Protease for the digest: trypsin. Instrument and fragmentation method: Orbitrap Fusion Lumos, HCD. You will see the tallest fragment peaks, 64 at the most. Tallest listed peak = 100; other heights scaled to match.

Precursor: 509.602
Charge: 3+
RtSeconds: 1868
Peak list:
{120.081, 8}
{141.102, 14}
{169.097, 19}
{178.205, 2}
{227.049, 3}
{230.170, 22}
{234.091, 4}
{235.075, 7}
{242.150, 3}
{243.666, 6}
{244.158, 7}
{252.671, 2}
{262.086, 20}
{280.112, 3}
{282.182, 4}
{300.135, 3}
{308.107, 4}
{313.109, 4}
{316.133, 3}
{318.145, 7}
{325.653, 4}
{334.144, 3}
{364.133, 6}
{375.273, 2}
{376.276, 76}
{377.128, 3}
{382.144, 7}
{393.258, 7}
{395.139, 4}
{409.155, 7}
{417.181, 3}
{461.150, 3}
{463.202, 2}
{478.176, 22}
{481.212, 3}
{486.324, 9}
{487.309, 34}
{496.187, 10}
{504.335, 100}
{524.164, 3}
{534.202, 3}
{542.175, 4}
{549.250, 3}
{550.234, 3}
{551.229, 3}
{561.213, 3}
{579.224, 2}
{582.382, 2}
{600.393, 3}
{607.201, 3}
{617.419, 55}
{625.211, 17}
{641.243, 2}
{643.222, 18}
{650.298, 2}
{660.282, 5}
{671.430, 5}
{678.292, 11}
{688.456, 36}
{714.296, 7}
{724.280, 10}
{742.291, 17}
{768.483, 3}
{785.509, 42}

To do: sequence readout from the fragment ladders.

The precursor has m/z 509.602 and charge 3+, which gives a neutral mass of 1525.784 Da.

y ladder (C-terminus first), start = water + proton (19.018):
y1 376.276: +357.258 = K(+229.16)
y2 504.335: +128.059 = Q
y3 617.419: +113.084 = L/I
y4 688.456: +71.037 = A
y5 785.509: +97.053 = P
End of the y ladder to MH+: 741.28 = an unresolved gap

b ions in order from the N-terminus, measured from a proton (1.007):
b2 262.086: +261.079 = tentatively C(+57.02) + T, or M(+15.99) + N, order unknown
b3 409.155: +147.069 = F
b4 496.187: +87.032 = S
b5 643.222: +147.035 = M(+15.99)
b6 742.291: +99.069 = V

Sequence with mass gaps: [gap 261.079]FSM[Oxidation]VPALQK[TMT6plex]. Any L could be I.

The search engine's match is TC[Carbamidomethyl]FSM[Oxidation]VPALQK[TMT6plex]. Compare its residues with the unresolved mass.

TC[Carbamidomethyl] accounts for the 261.079 gap (calc. 261.078).
Peptide mass: 1525.784 Da (calculated).

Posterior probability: 0.99
Matched peaks: 120.08 Imm-F | 141.10 internal PA-CO | 169.10 internal PA | 230.17 cleaved tag | 234.09 a2 | 235.08 internal SM[Oxidation] | 242.15 internal LQ | 244.16 y2-NH3²⁺ | 252.67 y2²⁺ | 262.09 b2 | 280.11 internal C[Carbamidomethyl]F-CO | 282.18 internal PAL | 308.11 internal C[Carbamidomethyl]F | 316.13 internal SM[Oxidation]V-H2O | 334.14 internal SM[Oxidation]V | 364.13 internal FSM[Oxidation]-H2O | 376.28 y1 | 377.13 internal C[Carbamidomethyl]FS-H2O | 382.14 internal FSM[Oxidation] | 393.26 y5²⁺ | 395.14 internal C[Carbamidomethyl]FS | 409.16 b3 | 478.18 b4-H2O | 481.21 internal FSM[Oxidation]V | 486.32 y2-H2O | 487.31 y2-NH3 | 496.19 b4 | 504.34 y2 | 542.18 internal C[Carbamidomethyl]FSM[Oxidation] | 579.22 b5-CH4SO | 600.39 y3-NH3 | 617.42 y3 | 625.21 b5-H2O | 643.22 b5 | 671.43 y4-NH3 | 678.29 b6-CH4SO | 688.46 y4 | 714.30 a6 | 724.28 b6-H2O | 742.29 b6 | 768.48 y5-NH3 | 785.51 y5